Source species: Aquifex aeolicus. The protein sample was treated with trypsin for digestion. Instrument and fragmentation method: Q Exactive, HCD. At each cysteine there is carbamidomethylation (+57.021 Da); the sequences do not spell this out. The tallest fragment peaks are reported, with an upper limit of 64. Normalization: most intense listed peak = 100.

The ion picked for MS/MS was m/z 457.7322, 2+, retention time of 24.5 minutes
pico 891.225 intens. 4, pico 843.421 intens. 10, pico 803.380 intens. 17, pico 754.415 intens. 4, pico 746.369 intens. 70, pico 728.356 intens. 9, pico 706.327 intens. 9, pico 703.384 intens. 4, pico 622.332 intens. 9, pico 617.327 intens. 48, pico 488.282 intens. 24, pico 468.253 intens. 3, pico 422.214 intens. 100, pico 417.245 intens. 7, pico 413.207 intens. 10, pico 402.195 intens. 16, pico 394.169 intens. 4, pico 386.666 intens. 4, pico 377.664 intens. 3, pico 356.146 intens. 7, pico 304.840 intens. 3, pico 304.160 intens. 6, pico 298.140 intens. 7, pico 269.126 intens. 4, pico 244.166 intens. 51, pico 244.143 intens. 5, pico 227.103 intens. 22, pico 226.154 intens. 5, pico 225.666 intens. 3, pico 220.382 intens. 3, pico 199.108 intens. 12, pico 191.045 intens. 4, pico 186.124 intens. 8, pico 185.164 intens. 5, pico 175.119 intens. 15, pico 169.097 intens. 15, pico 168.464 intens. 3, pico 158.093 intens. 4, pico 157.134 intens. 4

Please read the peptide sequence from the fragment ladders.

Neutral precursor mass: 913.450 Da, from m/z 457.7322 at charge 2+.

For the y series, read from the C-terminus and start from water plus a proton (19.018):
y1 175.119: +156.101 = R
y2 304.160: +129.041 = E
y3 417.245: +113.085 = L/I
y4 488.282: +71.037 = A
y5 617.327: +129.045 = E
y6 746.369: +129.042 = E
y7 843.421: +97.052 = P
Intact peptide (MH+) less the final y ion: 71.04 = A

b ions: N-terminus first, starting mass one proton (1.007):
b2 169.097: +168.090 = a mass that would fit A + P
b3 298.140: +129.043 = E

Match: APEEAIER, calculated mass 913.451 Da. The masses do not tell L from I, so that choice is not read from the ladders.

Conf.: 99%
Peak labels:
158.093: y1-17
169.097: b2
175.119: y1
199.108: int. PE-28
227.103: int. PE
298.140: b3
304.160: y2
356.146: int. PEE
413.207: y7-18^2
417.245: y3
422.214: y7^2
488.282: y4
617.327: y5
728.356: y6-18
746.369: y6
843.421: y7